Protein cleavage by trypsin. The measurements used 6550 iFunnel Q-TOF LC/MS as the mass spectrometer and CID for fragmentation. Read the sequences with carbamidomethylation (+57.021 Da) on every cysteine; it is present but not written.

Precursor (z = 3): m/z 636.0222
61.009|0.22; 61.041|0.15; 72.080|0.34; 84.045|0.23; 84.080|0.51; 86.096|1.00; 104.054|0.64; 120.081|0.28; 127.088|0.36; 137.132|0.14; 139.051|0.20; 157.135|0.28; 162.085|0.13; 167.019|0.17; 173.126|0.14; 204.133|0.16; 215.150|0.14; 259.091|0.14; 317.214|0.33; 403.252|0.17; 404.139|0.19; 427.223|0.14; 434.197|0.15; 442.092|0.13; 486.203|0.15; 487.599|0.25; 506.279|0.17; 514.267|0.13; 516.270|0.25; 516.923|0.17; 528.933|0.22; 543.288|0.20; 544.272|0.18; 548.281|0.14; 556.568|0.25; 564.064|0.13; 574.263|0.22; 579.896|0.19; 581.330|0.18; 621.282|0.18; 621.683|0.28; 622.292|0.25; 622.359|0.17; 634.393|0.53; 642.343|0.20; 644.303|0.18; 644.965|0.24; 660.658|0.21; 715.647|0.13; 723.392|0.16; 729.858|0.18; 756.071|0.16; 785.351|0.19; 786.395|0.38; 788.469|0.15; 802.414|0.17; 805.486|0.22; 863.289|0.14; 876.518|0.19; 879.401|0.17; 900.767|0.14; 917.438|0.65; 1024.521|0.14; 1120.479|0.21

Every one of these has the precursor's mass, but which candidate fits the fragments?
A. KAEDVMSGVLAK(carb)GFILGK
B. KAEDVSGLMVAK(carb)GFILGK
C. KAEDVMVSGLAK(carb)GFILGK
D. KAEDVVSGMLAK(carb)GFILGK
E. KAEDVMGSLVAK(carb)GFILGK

D

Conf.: highly likely, 90%
Annotated peaks:
m/z 86.096: immonium L/I
m/z 917.438: b9+
m/z 104.054: immonium M
m/z 634.393: y6+
m/z 84.080: immonium K-NH3
m/z 786.395: b8+
m/z 72.080: immonium V
m/z 317.214: y3+
m/z 120.081: immonium F
m/z 84.045: immonium E-H2O
m/z 805.486: y7+
m/z 543.288: b5+
m/z 642.343: b6+
m/z 876.518: y8+
m/z 403.252: y7++
m/z 204.133: y2+
m/z 788.469: y7-NH3+